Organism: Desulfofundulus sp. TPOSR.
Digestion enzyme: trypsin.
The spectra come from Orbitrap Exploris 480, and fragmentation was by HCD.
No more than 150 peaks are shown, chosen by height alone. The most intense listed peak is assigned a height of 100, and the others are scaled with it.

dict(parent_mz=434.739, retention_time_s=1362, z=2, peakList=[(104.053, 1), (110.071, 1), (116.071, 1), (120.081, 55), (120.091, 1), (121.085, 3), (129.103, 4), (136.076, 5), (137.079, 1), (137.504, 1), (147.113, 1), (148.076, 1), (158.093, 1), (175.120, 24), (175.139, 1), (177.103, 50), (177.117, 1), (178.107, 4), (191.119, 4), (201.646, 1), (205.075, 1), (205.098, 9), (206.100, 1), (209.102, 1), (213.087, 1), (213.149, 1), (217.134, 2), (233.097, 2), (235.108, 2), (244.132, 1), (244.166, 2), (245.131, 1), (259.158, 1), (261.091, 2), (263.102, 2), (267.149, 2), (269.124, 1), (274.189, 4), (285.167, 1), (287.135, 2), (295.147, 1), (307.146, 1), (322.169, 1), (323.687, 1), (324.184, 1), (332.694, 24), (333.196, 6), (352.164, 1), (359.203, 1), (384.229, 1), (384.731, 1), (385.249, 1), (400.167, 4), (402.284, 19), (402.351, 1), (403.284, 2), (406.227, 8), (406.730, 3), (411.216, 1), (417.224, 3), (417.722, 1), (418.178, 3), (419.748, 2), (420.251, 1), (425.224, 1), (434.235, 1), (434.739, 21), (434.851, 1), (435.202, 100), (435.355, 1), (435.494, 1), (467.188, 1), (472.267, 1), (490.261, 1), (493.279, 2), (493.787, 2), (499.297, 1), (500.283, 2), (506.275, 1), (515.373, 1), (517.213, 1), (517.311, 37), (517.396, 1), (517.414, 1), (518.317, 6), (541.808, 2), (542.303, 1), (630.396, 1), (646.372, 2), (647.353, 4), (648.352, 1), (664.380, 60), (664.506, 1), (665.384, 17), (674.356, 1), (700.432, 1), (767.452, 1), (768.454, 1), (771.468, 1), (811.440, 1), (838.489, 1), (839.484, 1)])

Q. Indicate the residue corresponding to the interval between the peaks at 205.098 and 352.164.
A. The difference is 147.066, which corresponds to phenylalanine (F), residue mass 147.068.

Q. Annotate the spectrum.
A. 175.120 is y1 +R, 274.189 is y2 +V, 402.284 is y3 +K, 517.311 is y4 +D, 259.158 is y4^2+, 664.380 is y5 +F, 332.694 is y5^2+, 406.227 is y6^2+ +F, 205.098 is b2 +GF, 352.164 is b3 +F, 158.093 is y1-NH3, 499.297 is y4-H2O, 500.283 is y4-NH3, 646.372 is y5-H2O, 647.353 is y5-NH3, 323.687 is y5-H2O^2+, 324.184 is y5-NH3^2+, 177.103 is a2, 434.739 is p^2+, 235.108 is internal FD-CO, 244.132 is internal DK, 263.102 is internal FD, 267.149 is internal FF-CO, 295.147 is internal FF, 120.081 is Imm-F, 121.085 is Imm-F 13C, 178.107 is a2 13C, 206.100 is b2 13C, 333.196 is y5^2+ 13C, 403.284 is y3 13C, 406.730 is y6^2+ 13C, 518.317 is y4 13C, 648.352 is y5-NH3 13C, 665.384 is y5 13C

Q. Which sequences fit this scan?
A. GFFDKVR
Est. probability: 0.99

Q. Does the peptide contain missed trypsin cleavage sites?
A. Yes, 1: after K5.

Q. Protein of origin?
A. Chaperone protein DnaJ (dnaJ, A0A1M6AB14, Desulfofundulus thermosubterraneus), residues 367 to 373.

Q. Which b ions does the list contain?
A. b2 and b3.

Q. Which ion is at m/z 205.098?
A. The signal at m/z 205.098 is annotated b2: the first 2 residues (GF), charge 1+.